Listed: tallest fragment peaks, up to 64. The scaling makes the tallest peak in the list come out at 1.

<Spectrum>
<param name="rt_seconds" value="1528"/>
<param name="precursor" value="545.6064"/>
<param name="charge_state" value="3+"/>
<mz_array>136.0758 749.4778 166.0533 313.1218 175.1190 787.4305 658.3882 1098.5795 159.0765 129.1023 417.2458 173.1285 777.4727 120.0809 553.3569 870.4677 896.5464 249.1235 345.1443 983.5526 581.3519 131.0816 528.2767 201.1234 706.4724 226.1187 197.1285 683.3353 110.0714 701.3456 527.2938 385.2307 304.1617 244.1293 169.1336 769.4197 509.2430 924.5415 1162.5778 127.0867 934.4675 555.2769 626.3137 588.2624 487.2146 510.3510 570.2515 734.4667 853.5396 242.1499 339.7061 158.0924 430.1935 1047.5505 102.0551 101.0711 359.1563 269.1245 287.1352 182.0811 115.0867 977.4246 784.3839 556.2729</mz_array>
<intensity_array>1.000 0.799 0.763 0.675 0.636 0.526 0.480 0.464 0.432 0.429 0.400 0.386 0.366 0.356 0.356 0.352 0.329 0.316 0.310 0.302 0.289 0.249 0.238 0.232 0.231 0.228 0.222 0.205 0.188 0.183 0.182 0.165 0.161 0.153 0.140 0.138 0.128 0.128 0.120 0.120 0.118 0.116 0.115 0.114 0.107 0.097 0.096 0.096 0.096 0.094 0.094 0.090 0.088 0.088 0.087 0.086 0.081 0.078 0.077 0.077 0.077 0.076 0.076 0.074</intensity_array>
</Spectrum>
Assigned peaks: 175.1190 (y1) | 304.1617 (y2) | 417.2458 (y3) | 658.3882 (y5) | 787.4305 (y6) | 934.4675 (y7) | 1047.5505 (y8) | 1162.5778 (y9) | 159.0765 (b2) | 345.1443 (b4) | 588.2624 (b6) | 701.3456 (b7) | 977.4246 (b9) | 158.0924 (y1-NH3) | 287.1352 (y2-NH3) | 527.2938 (y4-H2O) | 528.2767 (y4-NH3) | 769.4197 (y6-H2O) | 870.4677 (y7-CH4SO) | 983.5526 (y8-CH4SO) | 1098.5795 (y9-CH4SO) | 570.2515 (b6-H2O) | 683.3353 (b7-H2O) | 784.3839 (b8-CH4SO) | 131.0816 (a2) | 359.1563 (internal DKD) | 430.1935 (internal ADKD) | 101.0711 (Q immonium) | 102.0551 (E immonium)
Call: TGADKDLM(ox)ELQLER
Match probability: 0.99
Alternatives: none in contention
Mods: oxidation on M8; Molecular formula: C67H115N19O26S; Calculated monoisotopic mass: 1633.7981 Da; Observed mass: 1633.797 Da; Specificity: one end was not made by the enzyme

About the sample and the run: Material from Scylla paramamosain was analysed. Proteolytic enzyme: trypsin. For these measurements the instrument was Orbitrap Fusion Lumos and fragmentation was done by HCD.